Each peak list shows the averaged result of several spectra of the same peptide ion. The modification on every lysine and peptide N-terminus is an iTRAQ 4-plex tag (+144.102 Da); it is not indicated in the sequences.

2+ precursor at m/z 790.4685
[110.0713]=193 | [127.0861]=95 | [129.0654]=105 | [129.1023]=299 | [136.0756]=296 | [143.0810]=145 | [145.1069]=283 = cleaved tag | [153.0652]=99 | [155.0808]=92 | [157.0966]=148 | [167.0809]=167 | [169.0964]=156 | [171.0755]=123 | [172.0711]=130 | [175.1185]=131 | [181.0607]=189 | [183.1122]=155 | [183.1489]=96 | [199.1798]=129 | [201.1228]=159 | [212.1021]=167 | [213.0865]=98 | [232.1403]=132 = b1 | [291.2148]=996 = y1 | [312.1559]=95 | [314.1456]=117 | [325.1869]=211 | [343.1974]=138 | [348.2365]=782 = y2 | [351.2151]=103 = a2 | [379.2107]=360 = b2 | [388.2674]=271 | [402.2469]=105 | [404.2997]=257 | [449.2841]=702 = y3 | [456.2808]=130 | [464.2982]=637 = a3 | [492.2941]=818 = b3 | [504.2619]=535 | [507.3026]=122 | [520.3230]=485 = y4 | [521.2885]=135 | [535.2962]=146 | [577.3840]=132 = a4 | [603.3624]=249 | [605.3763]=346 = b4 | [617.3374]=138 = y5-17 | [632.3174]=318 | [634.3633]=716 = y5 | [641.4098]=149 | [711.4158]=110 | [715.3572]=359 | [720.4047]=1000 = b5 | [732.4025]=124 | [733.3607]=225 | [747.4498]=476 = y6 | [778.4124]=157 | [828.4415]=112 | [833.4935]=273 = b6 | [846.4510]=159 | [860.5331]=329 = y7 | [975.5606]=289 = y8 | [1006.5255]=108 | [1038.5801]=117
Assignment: SFLLDLLNATGK - high, 99%
Modifications: only the fixed ones | Chemical formula: C67[13C]6H122N16[15N]2O20 | Share of listed intensity explained: 54% | Bonds covered: 11 of 11 | Stretches of unproven order: none

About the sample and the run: This one is from Plasmodium falciparum. Fragmentation was carried out by HCD.